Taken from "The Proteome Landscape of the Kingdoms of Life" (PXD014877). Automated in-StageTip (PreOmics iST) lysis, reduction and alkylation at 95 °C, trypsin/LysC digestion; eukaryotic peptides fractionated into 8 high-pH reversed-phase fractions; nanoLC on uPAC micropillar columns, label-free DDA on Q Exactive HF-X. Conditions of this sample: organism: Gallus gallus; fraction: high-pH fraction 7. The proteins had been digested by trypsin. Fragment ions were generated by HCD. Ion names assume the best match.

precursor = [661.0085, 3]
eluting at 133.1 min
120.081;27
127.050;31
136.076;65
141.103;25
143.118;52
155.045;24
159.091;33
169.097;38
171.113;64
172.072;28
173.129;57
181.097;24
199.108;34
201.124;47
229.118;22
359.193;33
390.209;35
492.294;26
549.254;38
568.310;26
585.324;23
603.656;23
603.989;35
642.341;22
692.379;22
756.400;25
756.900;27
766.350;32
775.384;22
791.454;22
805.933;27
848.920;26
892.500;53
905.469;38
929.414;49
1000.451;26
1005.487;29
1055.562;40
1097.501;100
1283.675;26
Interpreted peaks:
* 136.076 = Y immonium
* 905.469 = y15++
* 603.989 = y15+++
* 172.072 = b2
* 756.900 = y12++
* 120.081 = F immonium
* 492.294 = y4
* 155.045 = b2-NH3
* 585.324 = y9++
* 692.379 = y11++
First choice: GNPTVEVDLYTNK(+58.01)GLFR, 0.35 or another sequence or form, 0.65
Observed mass: 1980.004 Da